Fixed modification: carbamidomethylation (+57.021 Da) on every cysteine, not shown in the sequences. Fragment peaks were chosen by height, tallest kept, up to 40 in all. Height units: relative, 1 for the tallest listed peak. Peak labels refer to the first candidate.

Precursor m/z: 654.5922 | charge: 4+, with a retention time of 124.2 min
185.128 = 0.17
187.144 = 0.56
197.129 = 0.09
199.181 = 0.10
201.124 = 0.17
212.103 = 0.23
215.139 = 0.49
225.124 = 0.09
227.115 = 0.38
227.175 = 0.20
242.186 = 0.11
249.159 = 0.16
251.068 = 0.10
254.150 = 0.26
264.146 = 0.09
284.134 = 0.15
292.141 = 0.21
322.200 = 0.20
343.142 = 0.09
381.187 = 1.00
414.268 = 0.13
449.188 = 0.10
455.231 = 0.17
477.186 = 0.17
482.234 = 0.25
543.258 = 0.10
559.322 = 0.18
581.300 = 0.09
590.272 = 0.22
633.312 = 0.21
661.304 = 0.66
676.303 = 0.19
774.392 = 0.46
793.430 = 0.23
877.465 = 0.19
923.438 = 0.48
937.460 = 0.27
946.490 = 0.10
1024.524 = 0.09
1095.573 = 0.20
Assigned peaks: b(2) (185.128) | internal TL-CO (187.144) | internal TL-H2O (197.129) | internal LL-CO (199.181) | internal LS (201.124) | internal PN (212.103) | internal TL (215.139) | y(2) (227.115) | internal LL (227.175) | internal LK (242.186) | b(3)-H2O (254.150) | y(3) (284.134) | internal PGH (292.141) | internal PNM (343.142) | y(4) (381.187) | internal SDHH (477.186) | y(5) (482.234) | internal PNMVT (543.258) | y(6) (581.300) | a(6) (633.312) | b(6) (661.304) | b(7) (774.392) | y(9) (923.438) | b(8) (937.460)
Top candidate: ALSDHHIYLEGTLLKPNMVTPGHA as its M+1 isotope - probable
Mods: none
Bond coverage: 10 of 23
Protein: Fructose-bisphosphate aldolase A (ALDOA, P04075)
Protein's organism: Homo sapiens
Observed mass: 2614.340 Da (M+1 peak)
Order taken from the database: A1-L2, S3-H6, L9-K15, P16-M18, H23-A24

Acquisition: In terms of species, the sample is from Homo sapiens. Experimental condition: material: colon mucosa biopsy; clinical group: rheumatoid arthritis, gastrointestinal healthy; method: label-free LC-MS/MS, Q Exactive Plus, positive DDA. Fragmentation | HCD.